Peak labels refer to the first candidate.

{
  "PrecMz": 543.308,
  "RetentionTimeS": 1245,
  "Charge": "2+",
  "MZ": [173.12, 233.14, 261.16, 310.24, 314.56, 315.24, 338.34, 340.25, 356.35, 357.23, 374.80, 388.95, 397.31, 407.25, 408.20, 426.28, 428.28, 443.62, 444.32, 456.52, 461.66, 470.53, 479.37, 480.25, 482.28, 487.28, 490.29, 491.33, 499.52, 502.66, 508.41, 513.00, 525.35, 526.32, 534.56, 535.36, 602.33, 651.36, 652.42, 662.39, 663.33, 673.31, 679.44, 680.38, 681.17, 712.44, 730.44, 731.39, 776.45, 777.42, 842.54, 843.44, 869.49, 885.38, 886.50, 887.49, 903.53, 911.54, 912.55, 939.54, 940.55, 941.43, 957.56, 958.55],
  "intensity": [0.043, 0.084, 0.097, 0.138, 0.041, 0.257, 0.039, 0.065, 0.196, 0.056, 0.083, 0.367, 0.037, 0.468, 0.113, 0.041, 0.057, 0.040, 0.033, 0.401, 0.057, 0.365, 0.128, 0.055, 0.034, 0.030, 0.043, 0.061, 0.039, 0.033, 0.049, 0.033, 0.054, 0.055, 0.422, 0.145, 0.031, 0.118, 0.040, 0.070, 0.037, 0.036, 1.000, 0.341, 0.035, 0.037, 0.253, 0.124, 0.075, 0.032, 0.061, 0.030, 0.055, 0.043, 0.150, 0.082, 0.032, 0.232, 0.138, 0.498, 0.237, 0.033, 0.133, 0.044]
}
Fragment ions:
310.24 y2
407.25 y3
730.44 y6
886.50 y7
356.35 b3
679.44 b6
776.45 b7
388.95 b7^2+
939.54 b8
470.53 b8^2+
712.44 y6-H2O
869.49 y7-NH3
338.34 b3-H2O
662.39 b6-NH3
911.54 a8
534.56 prec-H2O^2+
357.23 b3 iso1
408.20 y3 iso1
663.33 b6-NH3 iso1
680.38 b6 iso1
731.39 y6 iso1
777.42 b7 iso1
887.49 y7 iso1
940.55 b8 iso1
Peptide call: AKRPPEPYK
Match probability: 95%
Alternatives: none
PTMs: none
Chemical formula: C50H80N14O13
Calculated mass: 1084.6029 Da
Matched intensity: 65%
Bonds covered: 5 of 8
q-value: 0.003
Order not shown by the fragments: A1-K2, P4-E6

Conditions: Digestion enzyme: trypsin. Note that the data were acquired on Orbitrap Fusion Lumos with HCD fragmentation. Fragment tolerance: 0.5 m/z.